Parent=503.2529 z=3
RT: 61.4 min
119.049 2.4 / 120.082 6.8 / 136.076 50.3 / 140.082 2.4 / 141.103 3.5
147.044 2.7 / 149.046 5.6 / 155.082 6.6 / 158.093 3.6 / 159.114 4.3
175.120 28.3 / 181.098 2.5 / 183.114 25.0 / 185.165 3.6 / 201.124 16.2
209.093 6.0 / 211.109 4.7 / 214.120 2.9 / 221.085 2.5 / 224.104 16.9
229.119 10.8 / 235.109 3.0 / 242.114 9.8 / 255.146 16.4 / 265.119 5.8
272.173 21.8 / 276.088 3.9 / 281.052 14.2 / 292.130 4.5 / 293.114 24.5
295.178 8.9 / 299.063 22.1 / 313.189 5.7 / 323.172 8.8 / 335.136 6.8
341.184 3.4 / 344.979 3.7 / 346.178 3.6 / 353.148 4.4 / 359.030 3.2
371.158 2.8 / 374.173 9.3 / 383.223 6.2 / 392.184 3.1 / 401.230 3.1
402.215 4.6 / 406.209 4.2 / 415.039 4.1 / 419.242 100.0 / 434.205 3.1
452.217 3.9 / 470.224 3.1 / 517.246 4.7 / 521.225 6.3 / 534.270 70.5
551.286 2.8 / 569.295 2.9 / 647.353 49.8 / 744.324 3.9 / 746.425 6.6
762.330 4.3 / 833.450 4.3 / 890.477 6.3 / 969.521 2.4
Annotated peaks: y1+ (175.120); y2+ (272.173); y3+ (419.242); y4+ (534.270); y5+ (647.353); y6+ (746.425); y7+ (833.450); y8+ (890.477); b2+ (229.119); b3+ (392.184); b4+ (521.225); b7+ (762.330); y1-NH3+ (158.093); y2-NH3+ (255.146); y3-H2O+ (401.230); y3-NH3+ (402.215); y4-NH3+ (517.246); y9-H2O+ (969.521); b2-H2O+ (211.109); b3-H2O+ (374.173); b7-H2O+ (744.324); a2+ (201.124); PG internal (155.082); PGS-H2O internal (224.104); PGS internal (242.114); YQ(deam)-CO internal (265.119); YQ(deam) internal (293.114); PGSV internal (341.184); Q(deam)PGS internal (371.158); PGSVLD internal (569.295); Imm-F (120.082); Imm-Y (136.076)
Peptide call: EVYQ(deam)PGSVLDFPR
Confidence: high
Mods: deamidation on Q4; Formula: C69H102N16O22; Calculated mass: 1506.7355 Da; From protein: Guanine nucleotide-binding protein-like 1 (GNL1, P36915); Residues: 119-131; Organism: Homo sapiens; Observed mass: 1506.737 Da

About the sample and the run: The sample was obtained from Homo sapiens. Digestion was done with trypsin. Acquired with HCD fragmentation.